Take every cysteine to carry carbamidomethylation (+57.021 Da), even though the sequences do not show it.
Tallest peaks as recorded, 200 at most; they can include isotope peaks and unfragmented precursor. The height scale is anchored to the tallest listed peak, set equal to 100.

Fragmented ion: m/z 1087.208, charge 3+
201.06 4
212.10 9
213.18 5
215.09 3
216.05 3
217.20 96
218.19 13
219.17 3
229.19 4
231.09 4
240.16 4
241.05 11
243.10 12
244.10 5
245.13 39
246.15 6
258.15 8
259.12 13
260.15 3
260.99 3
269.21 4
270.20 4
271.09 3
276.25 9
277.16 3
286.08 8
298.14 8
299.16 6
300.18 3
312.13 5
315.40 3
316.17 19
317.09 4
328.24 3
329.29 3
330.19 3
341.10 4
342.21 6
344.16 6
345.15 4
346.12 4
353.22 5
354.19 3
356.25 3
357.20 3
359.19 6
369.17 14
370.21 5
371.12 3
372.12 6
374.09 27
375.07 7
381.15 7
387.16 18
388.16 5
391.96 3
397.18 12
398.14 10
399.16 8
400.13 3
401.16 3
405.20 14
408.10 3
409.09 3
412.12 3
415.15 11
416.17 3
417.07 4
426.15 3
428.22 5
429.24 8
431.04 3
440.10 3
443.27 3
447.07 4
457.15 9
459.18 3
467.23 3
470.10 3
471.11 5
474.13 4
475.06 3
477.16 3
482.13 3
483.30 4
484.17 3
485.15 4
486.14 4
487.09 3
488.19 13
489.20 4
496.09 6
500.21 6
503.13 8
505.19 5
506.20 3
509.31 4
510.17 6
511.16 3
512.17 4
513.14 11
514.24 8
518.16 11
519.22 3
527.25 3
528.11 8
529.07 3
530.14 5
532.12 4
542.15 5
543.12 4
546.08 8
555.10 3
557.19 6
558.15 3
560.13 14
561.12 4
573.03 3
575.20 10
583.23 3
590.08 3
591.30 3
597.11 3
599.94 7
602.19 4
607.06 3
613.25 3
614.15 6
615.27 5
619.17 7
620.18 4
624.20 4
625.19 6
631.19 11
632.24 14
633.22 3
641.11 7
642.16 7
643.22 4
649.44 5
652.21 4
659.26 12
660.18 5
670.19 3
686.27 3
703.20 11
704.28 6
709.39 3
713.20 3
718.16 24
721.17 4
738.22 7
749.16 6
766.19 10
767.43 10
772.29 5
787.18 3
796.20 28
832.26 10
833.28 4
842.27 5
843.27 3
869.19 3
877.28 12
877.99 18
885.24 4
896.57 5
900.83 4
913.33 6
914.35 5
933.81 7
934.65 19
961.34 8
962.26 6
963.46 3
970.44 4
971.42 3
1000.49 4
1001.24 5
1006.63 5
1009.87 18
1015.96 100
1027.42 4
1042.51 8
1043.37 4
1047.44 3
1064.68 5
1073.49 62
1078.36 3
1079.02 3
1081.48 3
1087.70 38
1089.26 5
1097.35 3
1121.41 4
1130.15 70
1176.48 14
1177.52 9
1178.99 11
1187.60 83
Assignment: MIEEGVLDDIDYLYGVHVRPIQETQNGR
P(correct): 99%
Lower-ranked matches: -
Elemental formula: C142H223N39O47S | Theoretical neutral mass: 3258.5979 Da | Matched intensity: 32% | Backbone bonds with an ion: 13 of 27 | Precursor neutral mass: 3258.602 Da
Peaks accounted for: 1015.96 y17++ | 217.20 a2 | 1187.60 y20++ | 1073.49 y18++ | 245.13 b2 | 796.20 y14++ | 374.09 b3 | 560.13 b5 | 659.26 b6 | 877.28 y15++ | 832.26 y7 | 575.20 y5 | 457.15 y4-NH3 | 503.13 b4 | 1042.51 y9 | 375.07 b3 13C | 660.18 b6 13C | 833.28 y7 13C | 561.12 b5 13C | 1043.37 y9 13C

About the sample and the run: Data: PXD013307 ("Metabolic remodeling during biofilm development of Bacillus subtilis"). The sample analysed here came from Bacillus subtilis subsp. subtilis NCIB 3610 = ATCC 6051 = DSM 10. The sample: strain: NCIB 3610; material: pellicle biofilm cells; time: 32 h. Enzyme used for proteolysis: trypsin. Tandem mass spectra were obtained by HCD. Expect fragment mass errors of up to 0.5 m/z.